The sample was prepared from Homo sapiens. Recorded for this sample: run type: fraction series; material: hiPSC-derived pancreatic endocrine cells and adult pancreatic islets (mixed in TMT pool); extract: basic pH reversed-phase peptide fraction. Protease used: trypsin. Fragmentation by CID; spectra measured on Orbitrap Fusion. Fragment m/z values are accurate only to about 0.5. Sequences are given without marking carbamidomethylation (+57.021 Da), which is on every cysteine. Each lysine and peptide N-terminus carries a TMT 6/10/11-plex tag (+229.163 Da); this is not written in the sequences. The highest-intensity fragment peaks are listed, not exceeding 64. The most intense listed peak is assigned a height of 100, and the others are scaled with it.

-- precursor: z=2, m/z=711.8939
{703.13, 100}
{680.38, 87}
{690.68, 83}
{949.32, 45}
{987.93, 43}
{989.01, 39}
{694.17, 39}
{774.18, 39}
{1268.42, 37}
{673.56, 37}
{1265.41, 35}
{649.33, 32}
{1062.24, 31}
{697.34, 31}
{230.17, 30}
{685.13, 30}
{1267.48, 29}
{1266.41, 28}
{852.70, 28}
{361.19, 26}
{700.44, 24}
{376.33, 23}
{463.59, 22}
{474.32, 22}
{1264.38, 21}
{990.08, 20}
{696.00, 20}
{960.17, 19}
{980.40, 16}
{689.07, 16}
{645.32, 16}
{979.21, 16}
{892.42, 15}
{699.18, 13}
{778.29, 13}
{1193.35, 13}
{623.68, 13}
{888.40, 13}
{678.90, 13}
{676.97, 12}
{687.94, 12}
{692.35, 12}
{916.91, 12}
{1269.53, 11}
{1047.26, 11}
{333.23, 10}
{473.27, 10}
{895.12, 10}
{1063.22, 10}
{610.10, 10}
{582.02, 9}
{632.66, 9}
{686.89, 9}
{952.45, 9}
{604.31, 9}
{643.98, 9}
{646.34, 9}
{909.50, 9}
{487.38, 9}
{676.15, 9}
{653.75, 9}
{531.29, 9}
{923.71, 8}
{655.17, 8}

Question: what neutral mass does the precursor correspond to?
1421.773 Da, where the mass equals 2 times (m/z − 1.00728).

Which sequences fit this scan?
MLGNEWSK (prob. 99%)

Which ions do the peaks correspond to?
{"333.23": "a1", "361.19": "b1", "376.33": "y1", "474.32": "b2", "531.29": "b3", "645.32": "b4", "646.34": "b4 isotope", "649.33": "y3", "703.13": "parent-H2O^2", "774.18": "b5", "778.29": "y4", "892.42": "y5", "949.32": "y6", "1062.24": "y7", "1063.22": "y7 isotope"}